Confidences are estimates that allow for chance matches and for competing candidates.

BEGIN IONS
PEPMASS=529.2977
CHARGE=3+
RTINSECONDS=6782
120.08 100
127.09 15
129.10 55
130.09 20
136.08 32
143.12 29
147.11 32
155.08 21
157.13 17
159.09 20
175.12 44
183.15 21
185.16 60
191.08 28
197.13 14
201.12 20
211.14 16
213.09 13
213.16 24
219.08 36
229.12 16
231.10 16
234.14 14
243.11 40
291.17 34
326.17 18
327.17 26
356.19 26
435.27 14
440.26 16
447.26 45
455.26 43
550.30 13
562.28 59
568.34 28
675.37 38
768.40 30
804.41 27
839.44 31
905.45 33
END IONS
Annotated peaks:
y1-H2O	129.10
y1-NH3	130.09
y1	147.11
a2	185.16
b2	213.16
y2	234.14
y3	291.17
internal NQI	356.19
y5	447.26
b4	455.26
y6	562.28
b5	568.34
y7	675.37
y8	804.41
y9	905.45
Best match: IVNQILTEIDGVGSK
Conf.: 99%
Modified residues: none; Formula: C69H120N18O24; Theoretical neutral mass: 1584.8723 Da; Explained intensity: 45%; Bonds covered: 11 of 14; Source protein: Vesicle-fusing ATPase (PANT1444_LOCUS8170, A0A7S0HIX5); Position in protein: 592-606; Neutral mass: 1584.871 Da; Residues the ladder does not order: I1-V2, N3-Q4, G11-V12

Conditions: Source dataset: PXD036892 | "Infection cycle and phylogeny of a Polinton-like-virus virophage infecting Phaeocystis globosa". The sample: method: Q Exactive HF. The sample was digested using trypsin. Fragmentation by HCD.